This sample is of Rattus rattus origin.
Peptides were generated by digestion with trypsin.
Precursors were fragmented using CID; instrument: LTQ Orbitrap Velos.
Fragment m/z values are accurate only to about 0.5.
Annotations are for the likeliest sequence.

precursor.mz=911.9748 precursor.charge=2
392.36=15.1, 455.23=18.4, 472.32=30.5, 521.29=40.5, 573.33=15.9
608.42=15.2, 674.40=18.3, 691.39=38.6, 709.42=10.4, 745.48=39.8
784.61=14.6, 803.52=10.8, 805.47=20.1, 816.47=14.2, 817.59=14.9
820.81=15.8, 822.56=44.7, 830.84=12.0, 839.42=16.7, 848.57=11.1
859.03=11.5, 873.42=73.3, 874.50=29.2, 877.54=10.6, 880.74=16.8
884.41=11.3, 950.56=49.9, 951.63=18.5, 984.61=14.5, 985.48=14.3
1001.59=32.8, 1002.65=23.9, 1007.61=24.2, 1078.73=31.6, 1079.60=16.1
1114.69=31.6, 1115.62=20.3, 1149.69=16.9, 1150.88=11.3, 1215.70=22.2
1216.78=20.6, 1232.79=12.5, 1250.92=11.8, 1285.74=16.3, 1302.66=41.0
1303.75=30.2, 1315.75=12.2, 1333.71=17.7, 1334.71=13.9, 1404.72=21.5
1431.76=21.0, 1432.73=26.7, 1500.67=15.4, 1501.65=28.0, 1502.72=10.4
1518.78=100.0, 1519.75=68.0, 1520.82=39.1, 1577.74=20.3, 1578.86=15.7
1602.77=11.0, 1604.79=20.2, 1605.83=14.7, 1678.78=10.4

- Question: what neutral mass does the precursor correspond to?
  Taking the proton mass 1.00728 off the m/z and then multiplying by 2 gives 1821.935 Da.

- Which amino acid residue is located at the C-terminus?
  Arginine, i.e. R.

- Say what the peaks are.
  392.36 → b1
455.23 → y4-NH3
472.32 → y4
521.29 → b2
573.33 → y5
608.42 → b3
674.40 → y6
691.39 → b4-H2O
709.42 → b4
745.48 → y7
816.47 → y8
822.56 → b5
873.42 → y9
874.50 → y9 M+1
950.56 → b6
951.63 → b6 M+1
1001.59 → y10
1002.65 → y10 M+1
1007.61 → b7
1078.73 → b8
1079.60 → b8 M+1
1114.69 → y11
1115.62 → y11 M+1
1149.69 → b9
1150.88 → b9 M+1
1215.70 → y12
1216.78 → y12 M+1
1232.79 → b10-H2O
1285.74 → y13-NH3
1302.66 → y13
1303.75 → y13 M+1
1333.71 → b11-H2O
1431.76 → y14
1577.74 → b13
1578.86 → b13 M+1

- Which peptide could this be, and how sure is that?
  - (+304.21)-SESTLQGAATTPEAR (prob. 99%)

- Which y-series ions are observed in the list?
  y4, y5, y6, y7, y8, y9, y10, y11, y12, y13 and y14.

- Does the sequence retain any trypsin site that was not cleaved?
  None present.